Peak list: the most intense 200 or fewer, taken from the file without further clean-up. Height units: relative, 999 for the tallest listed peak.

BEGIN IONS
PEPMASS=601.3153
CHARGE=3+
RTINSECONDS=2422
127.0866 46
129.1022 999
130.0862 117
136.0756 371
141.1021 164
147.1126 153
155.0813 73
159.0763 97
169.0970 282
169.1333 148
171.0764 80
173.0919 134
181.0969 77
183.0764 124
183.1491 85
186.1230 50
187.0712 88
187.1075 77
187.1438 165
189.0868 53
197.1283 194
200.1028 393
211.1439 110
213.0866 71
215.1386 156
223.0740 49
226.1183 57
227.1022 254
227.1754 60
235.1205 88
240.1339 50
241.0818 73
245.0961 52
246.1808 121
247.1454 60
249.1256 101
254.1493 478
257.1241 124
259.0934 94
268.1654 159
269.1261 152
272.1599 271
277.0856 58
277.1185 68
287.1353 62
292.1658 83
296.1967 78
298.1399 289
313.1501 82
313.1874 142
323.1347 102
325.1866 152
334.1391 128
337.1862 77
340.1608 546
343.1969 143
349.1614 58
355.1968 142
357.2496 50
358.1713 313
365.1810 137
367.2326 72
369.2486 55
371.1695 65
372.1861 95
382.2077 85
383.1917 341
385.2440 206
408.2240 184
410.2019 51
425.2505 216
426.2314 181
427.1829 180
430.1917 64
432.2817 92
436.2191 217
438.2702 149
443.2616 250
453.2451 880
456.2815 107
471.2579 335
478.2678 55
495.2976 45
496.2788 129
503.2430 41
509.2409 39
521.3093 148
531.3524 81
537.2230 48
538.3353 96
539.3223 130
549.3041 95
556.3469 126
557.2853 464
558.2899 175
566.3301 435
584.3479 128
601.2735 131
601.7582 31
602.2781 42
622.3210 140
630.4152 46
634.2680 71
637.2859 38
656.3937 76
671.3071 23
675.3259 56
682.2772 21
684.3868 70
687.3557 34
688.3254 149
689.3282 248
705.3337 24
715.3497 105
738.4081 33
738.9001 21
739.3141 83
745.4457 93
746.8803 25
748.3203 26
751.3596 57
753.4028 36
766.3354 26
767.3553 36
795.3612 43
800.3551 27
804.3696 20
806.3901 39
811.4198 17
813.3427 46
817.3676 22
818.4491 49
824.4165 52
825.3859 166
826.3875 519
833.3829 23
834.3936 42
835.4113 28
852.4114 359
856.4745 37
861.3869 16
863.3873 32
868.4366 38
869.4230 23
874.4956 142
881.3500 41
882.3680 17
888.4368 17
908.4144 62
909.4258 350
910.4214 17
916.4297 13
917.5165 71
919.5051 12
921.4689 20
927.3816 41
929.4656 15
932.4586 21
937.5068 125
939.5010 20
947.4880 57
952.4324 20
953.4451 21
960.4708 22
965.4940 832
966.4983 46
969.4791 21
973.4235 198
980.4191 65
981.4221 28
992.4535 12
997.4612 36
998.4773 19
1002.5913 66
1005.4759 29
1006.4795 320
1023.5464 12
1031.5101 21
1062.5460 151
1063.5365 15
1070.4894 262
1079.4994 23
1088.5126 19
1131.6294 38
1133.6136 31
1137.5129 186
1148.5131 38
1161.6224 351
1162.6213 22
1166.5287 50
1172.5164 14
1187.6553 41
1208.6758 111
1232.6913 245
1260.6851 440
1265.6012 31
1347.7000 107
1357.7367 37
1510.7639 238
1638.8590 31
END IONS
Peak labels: 147.1126 -> y1; 246.1808 -> y2; 432.2817 -> y4; 531.3524 -> y5; 630.4152 -> y6; 745.4457 -> y7; 874.4956 -> y8; 1002.5913 -> y9; 1131.6294 -> y10; 1347.7000 -> y12; 1510.7639 -> y13; 1638.8590 -> y14; 292.1658 -> b2; 671.3071 -> b5; 1172.5164 -> b9; 129.1022 -> y1-H2O; 130.0862 -> y1-NH3; 856.4745 -> y8-H2O; 746.8803 -> y13-H2O^2; 811.4198 -> y14-NH3^2; 277.1185 -> b4-NH3^2; 136.0756 -> imm Y
Interpretation: YKYDTEKEDVVSVVK
Estimated confidence: probable
Other candidates: -
Modifications: none
Theoretical neutral mass: 1800.9145 Da
Mass error: +5.3 ppm
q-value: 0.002
Species: Homo sapiens
Precursor neutral mass: 1800.924 Da

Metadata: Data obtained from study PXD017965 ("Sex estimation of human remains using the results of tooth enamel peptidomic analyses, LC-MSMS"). Sample organism: Homo sapiens. Conditions of this sample: material: tooth enamel (archaeological remains). Digestion: none; peptides measured without protease treatment. Instrument used: Q Exactive.